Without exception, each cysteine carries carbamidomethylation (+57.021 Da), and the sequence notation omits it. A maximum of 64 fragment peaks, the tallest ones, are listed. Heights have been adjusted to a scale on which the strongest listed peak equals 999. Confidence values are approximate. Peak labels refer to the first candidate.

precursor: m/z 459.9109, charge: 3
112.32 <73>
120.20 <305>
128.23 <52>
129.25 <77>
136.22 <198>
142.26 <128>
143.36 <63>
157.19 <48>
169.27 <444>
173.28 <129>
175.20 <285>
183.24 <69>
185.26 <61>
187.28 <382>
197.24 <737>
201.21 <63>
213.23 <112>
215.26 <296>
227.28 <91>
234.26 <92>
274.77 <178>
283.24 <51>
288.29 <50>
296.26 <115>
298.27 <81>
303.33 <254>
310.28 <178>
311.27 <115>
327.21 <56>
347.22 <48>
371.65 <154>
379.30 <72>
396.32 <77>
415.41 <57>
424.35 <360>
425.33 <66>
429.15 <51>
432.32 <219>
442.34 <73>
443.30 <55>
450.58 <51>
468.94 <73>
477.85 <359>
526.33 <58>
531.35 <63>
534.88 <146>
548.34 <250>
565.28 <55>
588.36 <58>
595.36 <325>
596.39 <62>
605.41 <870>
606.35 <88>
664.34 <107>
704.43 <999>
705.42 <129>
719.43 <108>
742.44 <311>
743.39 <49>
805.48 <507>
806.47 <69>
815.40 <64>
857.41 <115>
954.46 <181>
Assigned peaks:
- b2, 197.24
- a2, 169.27
- b4, 424.35
- y7++, 477.85
- y4, 595.36
- y5, 742.44
- Imm-F, 120.20
- y1, 175.20
- y2, 303.33
- y3, 432.32
- Imm-Y, 136.22
- y7, 954.46
- b3, 310.28
- y5++, 371.65
- y8++, 534.88
- y6, 857.41
- y4++, 298.27
- a4, 396.32
- y7-H2O++, 468.94
- b4 13C, 425.33
- y4 13C, 596.39
- y5 13C, 743.39
- y1-H2O, 157.19
Best hit: [+26.0157]-LGINPDFYEKR
Certainty: probable
Bonds covered: 9 of 10
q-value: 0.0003

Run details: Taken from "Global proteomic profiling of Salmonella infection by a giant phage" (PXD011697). Origin (species): Salmonella phage SPN3US. Experimental condition: material: cells; medium: M9CA medium with glucose. The proteins were cleaved with trypsin. Run on Orbitrap Fusion Lumos. The fragment scans are low resolution (about ±0.5 m/z).